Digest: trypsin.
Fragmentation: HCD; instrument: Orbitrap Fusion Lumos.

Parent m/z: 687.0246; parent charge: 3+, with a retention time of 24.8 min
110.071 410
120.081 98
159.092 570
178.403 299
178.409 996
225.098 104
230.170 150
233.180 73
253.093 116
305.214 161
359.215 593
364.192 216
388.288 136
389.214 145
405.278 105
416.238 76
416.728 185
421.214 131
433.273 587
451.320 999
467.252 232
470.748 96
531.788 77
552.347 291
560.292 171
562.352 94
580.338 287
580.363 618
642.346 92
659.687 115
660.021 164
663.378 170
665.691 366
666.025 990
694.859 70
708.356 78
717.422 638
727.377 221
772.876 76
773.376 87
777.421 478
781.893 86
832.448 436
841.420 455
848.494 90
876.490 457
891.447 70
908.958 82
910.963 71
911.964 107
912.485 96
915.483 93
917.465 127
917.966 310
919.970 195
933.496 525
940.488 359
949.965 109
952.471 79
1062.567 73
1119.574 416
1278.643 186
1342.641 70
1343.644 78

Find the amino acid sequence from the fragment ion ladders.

The 3+ precursor at m/z 687.0246 corresponds to a neutral mass of 2058.052 Da.

y ladder from the C-terminus, baseline water + proton = 19.018:
y1 451.320: +432.302 = K(+304.21)
y2 580.363: +129.043 = E
y3 717.422: +137.059 = H
y4 832.448: +115.026 = D
y5 933.496: +101.048 = T
y6 1119.574: +186.078 = W
Delta (MH+ - last y): 939.49 = a stretch of undetermined residues

The b-ion series, read from the N-terminus, with a start of 1.007 (one proton):
b1 433.273: +432.266 = Q with the terminal +304.21
b2 580.338: +147.065 = F
b3 727.377: +147.039 = M(+15.99)
b4 841.420: +114.043 = N
b5 940.488: +99.068 = V
b 1342.641: +402.153 = a stretch of undetermined residues
Difference between MH+ less water and the last b ion: 698.41 = a stretch of undetermined residues

Spectrum assigned to [TMTpro]-QFM[Oxidation]NVWTDHEK[TMTpro] (calc. 2058.049 Da).

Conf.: 99%
Matched peaks: 451.32 -> y1; 717.42 -> y3; 580.36 -> y2; 359.22 -> y3^2; 433.27 -> b1; 159.09 -> immonium W; 933.50 -> y5; 777.42 -> b4-CH4SO; 876.49 -> b5-CH4SO; 841.42 -> b4; 832.45 -> y4; 1119.57 -> y6; 110.07 -> immonium H; 665.69 -> precursor-CH4SO^3; 940.49 -> b5; 552.35 -> a2; 580.34 -> b2; 467.25 -> y5^2; 727.38 -> b3; 1278.64 -> b8-CH4SO; 416.73 -> y4^2; 560.29 -> y6^2; 663.38 -> b3-CH4SO; 305.21 -> whole tag; 253.09 -> internal DH; 405.28 -> a1; 225.10 -> internal DH-CO; 120.08 -> immonium F; 562.35 -> y2-H2O; 915.48 -> y5-H2O; 1343.64 -> b8 M+1; 1062.57 -> b6-CH4SO; 1342.64 -> b8